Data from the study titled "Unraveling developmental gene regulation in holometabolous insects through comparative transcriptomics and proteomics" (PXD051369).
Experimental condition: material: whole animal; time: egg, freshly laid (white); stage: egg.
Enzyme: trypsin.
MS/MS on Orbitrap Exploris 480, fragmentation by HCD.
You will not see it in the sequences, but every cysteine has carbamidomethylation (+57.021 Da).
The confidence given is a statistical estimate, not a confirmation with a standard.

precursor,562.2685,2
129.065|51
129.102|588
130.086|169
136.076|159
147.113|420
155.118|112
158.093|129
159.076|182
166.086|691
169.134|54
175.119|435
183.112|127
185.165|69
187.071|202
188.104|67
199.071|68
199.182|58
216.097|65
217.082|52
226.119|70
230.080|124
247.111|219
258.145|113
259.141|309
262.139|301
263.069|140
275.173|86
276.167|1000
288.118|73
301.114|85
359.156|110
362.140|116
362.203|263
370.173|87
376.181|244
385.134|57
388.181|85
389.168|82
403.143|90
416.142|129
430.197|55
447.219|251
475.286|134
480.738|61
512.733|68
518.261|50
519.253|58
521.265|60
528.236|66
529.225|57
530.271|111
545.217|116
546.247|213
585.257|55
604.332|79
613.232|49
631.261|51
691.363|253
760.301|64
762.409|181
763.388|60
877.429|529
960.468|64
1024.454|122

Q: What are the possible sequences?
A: VM(+15.99)DASEISQK
Est. probability: 0.99

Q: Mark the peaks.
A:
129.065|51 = ?
129.102|588 = y1-H2O
130.086|169 = y1-NH3
136.076|159 = ?
147.113|420 = y1
155.118|112 = ?
158.093|129 = ?
159.076|182 = ?
166.086|691 = ?
169.134|54 = ?
175.119|435 = ?
183.112|127 = b2-CH4SO
185.165|69 = ?
187.071|202 = ?
188.104|67 = ?
199.071|68 = ?
199.182|58 = ?
216.097|65 = ?
217.082|52 = ?
226.119|70 = ?
230.080|124 = ?
247.111|219 = b2
258.145|113 = y2-NH3
259.141|309 = ?
262.139|301 = ?
263.069|140 = ?
275.173|86 = y2
276.167|1000 = ?
288.118|73 = int ASE
301.114|85 = ?
359.156|110 = ?
362.140|116 = b3
362.203|263 = y3
370.173|87 = ?
376.181|244 = ?
385.134|57 = ?
388.181|85 = ?
389.168|82 = ?
403.143|90 = ?
416.142|129 = ?
430.197|55 = ?
447.219|251 = ?
475.286|134 = y4
480.738|61 = y9-CH4SO²⁺
512.733|68 = y9²⁺
518.261|50 = ?
519.253|58 = ?
521.265|60 = ?
528.236|66 = ?
529.225|57 = ?
530.271|111 = p-CH4SO²⁺
545.217|116 = ?
546.247|213 = ?
585.257|55 = ?
604.332|79 = y5
613.232|49 = ?
631.261|51 = ?
691.363|253 = y6
760.301|64 = ?
762.409|181 = y7
763.388|60 = ?
877.429|529 = y8
960.468|64 = y9-CH4SO
1024.454|122 = y9

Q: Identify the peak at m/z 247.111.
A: Ion: b2. m/z: 247.111. Corresponds to the first 2 residues (VM), charge 1+.

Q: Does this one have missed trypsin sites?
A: Zero missed sites.

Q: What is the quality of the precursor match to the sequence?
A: Using the theoretical m/z of 562.2686, one obtains an error of -0.2 ppm.

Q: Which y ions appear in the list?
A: y1, y2, y3, y4, y5, y6, y7, y8 and y9.